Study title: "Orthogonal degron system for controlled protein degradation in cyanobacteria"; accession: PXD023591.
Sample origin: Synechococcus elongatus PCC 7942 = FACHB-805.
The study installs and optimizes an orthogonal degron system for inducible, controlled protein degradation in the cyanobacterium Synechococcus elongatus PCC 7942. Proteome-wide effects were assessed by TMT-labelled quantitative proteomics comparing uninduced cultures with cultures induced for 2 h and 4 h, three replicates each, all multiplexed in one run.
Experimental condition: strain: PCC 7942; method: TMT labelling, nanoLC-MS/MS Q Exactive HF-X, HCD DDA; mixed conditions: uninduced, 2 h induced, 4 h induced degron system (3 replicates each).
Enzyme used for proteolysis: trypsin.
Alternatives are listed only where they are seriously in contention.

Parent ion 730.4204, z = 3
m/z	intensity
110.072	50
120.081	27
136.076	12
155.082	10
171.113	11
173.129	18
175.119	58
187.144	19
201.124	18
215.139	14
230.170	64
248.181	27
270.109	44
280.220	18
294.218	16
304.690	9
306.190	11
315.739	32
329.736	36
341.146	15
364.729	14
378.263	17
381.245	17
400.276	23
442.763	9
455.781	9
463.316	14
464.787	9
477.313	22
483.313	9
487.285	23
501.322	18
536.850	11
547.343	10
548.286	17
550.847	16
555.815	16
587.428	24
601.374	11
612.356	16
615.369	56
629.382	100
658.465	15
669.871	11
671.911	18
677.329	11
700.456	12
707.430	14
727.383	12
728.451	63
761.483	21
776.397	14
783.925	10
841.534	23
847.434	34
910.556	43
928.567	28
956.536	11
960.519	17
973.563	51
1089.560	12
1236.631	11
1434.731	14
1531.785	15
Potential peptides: {"(tmt)-K(tmt)APPTFEIAVEMLER": 0.99}
Chemical formula: C94[13C]8H167N21[15N]2O27S; Calculated monoisotopic mass: 2188.2332 Da; Precursor error: +2.8 ppm; Intensity explained: 37%; Cleavages seen: 11 of 14; Residues the ladder does not order: P4-T5, M12-E14
Interpreted peaks: 120.08 [imm(F)], 175.12 [y1], 230.17 [whole tag], 294.22 [b1^2], 329.74 [b2^2], 378.26 [b3^2], 477.31 [b5^2], 548.29 [y4], 550.85 [b6^2], 587.43 [b1], 615.37 [b7^2], 658.47 [b2], 671.91 [b8^2], 677.33 [y5], 707.43 [b9^2], 776.40 [y6], 847.43 [y7], 960.52 [y8], 1089.56 [y9], 1236.63 [y10], 1434.73 [y12], 1531.79 [y13]